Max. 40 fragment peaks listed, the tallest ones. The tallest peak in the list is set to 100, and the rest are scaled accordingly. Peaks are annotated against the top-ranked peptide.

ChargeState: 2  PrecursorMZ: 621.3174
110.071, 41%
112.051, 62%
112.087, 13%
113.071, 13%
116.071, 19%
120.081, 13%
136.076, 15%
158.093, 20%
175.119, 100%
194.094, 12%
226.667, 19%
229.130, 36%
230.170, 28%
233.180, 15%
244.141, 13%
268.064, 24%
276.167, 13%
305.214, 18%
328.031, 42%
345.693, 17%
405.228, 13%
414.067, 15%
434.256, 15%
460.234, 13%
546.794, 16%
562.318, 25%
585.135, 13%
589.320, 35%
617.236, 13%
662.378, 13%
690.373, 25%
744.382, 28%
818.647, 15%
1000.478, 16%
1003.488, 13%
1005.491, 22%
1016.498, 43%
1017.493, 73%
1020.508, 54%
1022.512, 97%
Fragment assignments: 175.119 is y1 +R, 405.228 is y3 +VM, 434.256 is b1 +[TMTpro]-E, 562.318 is b2 +Q, 690.373 is b3 +Q, 158.093 is y1-NH3, 744.382 is y6-CH4SO, 662.378 is a3, 589.320 is parent-CH4SO^2, 112.087 is immonium R-NH3, 305.214 is tag ion
Peptide: [TMTpro]-EQQM[Oxidation]VMR
Reliability: 90%
PTMs: a TMTpro tag on the N-terminus and oxidation on M4
Molecular formula: C44[13C]7H89N13[15N]2O16S2
Calculated mass: 1240.6229 Da
Error: -2.1 ppm
Explained intensity: 28%
Residues the ladder does not order: V5-M6

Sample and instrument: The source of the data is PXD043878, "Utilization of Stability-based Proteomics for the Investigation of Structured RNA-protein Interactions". The sample was prepared from Homo sapiens. The sample was digested using trypsin. Fragmentation: HCD; instrument: Orbitrap Exploris 480.